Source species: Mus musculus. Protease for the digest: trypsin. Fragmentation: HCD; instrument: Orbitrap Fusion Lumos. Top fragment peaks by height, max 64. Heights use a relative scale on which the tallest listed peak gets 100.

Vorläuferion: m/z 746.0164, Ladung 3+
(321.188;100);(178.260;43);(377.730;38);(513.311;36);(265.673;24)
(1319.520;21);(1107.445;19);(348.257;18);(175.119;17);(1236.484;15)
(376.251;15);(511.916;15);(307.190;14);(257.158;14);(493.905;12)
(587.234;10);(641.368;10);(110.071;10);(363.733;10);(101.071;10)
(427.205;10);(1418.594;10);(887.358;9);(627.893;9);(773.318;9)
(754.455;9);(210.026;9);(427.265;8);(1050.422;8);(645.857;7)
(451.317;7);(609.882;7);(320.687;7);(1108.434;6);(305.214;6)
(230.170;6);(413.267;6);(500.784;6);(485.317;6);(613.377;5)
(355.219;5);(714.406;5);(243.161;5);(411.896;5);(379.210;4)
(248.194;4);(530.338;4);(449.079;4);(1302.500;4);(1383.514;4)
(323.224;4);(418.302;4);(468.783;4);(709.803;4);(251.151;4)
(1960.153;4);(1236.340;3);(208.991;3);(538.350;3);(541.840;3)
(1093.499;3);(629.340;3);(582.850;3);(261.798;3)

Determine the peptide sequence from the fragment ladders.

A precursor at m/z 746.0164 with charge 3+ means a neutral mass of 2235.027 Da.

Start at 19.018 (water plus a proton) and follow the y series from the C-terminus:
y1 175.119: +156.101 = R
y3 427.205: +252.086 = a gap consistent with D + H
y4 587.234: +160.029 = C(+57.02)
y5 773.318: +186.084 = W
y6 887.358: +114.040 = N
y7 1050.422: +163.064 = Y
y8 1107.445: +57.023 = G
y9 1236.484: +129.039 = E
y10 1383.514: +147.030 = M(+15.99)
End of the y ladder to MH+: 852.52 = an unresolved gap

Here is the b series, read from the N-terminus and starting from a proton (1.007):
b1 376.251: +375.244 = A with the terminal +304.21
b2 513.311: +137.060 = H
b3 641.368: +128.057 = Q
b4 754.455: +113.087 = L/I

b 754.455 plus y 1383.514 differs from the neutral mass plus two protons by 99.07 = V

These steps get as far as [TMTpro]-AHQLVM[Oxidation]EGYNWC[Carbamidomethyl][gap 252.086]R, leaving the gaps open. Read L as L or I.

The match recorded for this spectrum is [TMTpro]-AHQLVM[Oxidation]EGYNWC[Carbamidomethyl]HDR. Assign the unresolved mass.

- HD: calculated 252.086, observed 252.086
Total: 2235.027 Da calculated, 2235.027 Da from the precursor.

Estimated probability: 99%
Interpreted peaks:
  175.12 y1
  427.21 y3
  587.23 y4
  773.32 y5
  887.36 y6
  1050.42 y7
  1107.45 y8
  1236.48 y9
  1383.51 y10
  376.25 b1
  513.31 b2
  257.16 b2++
  641.37 b3
  321.19 b3++
  754.46 b4
  377.73 b4++
  427.27 b5++
  500.78 b6++
  1319.52 y10-CH4SO
  1418.59 y11-CH4SO
  348.26 a1
  485.32 a2
  613.38 a3
  379.21 HQL internal
  101.07 Q immonium
  110.07 H immonium
  305.21 intact tag